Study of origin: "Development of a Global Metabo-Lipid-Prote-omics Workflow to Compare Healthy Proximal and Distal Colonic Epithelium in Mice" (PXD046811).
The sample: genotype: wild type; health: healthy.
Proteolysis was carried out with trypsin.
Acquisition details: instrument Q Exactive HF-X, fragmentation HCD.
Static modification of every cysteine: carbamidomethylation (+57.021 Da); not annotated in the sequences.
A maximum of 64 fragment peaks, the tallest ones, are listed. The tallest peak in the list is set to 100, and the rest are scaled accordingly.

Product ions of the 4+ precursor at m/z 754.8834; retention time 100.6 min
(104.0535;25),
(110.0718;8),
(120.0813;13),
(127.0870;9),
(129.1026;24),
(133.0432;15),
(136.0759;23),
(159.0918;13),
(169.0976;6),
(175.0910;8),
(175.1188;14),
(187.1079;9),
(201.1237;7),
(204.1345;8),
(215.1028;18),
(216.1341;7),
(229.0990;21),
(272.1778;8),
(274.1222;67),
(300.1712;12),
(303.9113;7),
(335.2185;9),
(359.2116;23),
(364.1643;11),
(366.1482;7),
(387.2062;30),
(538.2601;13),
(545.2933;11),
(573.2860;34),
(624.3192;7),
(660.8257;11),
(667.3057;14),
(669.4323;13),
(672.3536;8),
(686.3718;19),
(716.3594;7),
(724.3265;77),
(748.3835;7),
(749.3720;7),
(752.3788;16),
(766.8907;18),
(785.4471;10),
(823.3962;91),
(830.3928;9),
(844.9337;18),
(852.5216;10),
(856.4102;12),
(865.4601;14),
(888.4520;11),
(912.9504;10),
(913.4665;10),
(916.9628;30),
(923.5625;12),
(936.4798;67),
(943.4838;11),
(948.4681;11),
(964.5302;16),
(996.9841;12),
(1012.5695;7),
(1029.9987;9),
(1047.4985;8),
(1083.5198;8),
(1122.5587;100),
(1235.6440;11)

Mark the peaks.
[(204.1345, "y2 +GK"), (364.1643, "y3 +C"), (624.3192, "y5 +FL"), (752.3788, "y7 +GA"), (865.4601, "y8 +L"), (964.5302, "y9 +V"), (716.3594, "y13++"), (766.8907, "y14++ +T"), (844.9337, "y16++ +GV"), (888.4520, "y17++ +S"), (916.9628, "y18++ +G"), (996.9841, "y19++ +C"), (1047.4985, "y20++ +T"), (215.1028, "b2 +VD"), (852.5216, "b8"), (923.5625, "b9 +A"), (129.1026, "y1-H2O"), (187.1079, "a2"), (110.0718, "imm. H"), (120.0813, "imm. F"), (133.0432, "imm. C(cam)")]

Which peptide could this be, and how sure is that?
VDLSKPLVATCGSGVTACHVVLGAFLCGK (confidence 0.90)

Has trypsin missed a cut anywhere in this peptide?
It has none.

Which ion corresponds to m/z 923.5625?
The identity of the m/z 923.5625 peak is b9: the first 9 residues (VDLSKPLVA), charge 1+.

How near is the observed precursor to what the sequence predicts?
Since the calculated m/z is 754.8909, the error works out to -9.9 ppm.